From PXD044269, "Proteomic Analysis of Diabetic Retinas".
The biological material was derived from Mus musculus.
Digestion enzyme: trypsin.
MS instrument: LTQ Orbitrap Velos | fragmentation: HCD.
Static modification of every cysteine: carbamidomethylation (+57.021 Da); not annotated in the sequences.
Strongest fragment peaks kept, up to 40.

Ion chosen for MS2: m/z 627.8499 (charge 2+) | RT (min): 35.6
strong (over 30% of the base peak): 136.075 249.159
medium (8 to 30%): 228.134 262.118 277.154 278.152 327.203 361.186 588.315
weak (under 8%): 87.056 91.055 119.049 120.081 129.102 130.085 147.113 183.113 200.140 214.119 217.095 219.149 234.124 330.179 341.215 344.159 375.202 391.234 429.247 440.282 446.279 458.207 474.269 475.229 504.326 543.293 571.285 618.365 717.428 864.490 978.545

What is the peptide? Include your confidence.
YLNFVNLIMK (confidence 99%)

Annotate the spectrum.
y1 (147.113); y2 (278.152); y3 (391.234); y4 (504.326); y5 (618.365); y6 (717.428); y7 (864.490); y8 (978.545); b2 (277.154); y1-H2O (129.102); y1-NH3 (130.085); a2 (249.159); internal LN-CO (200.140); internal VN (214.119); internal LN (228.134); internal NF-CO (234.124); internal NF (262.118); internal VNL (327.203); internal NLI (341.215); internal NFV (361.186); internal LNF (375.202); internal LNFV (474.269); internal NFVN (475.229); N immonium (87.056); F immonium (120.081); Y immonium (136.075)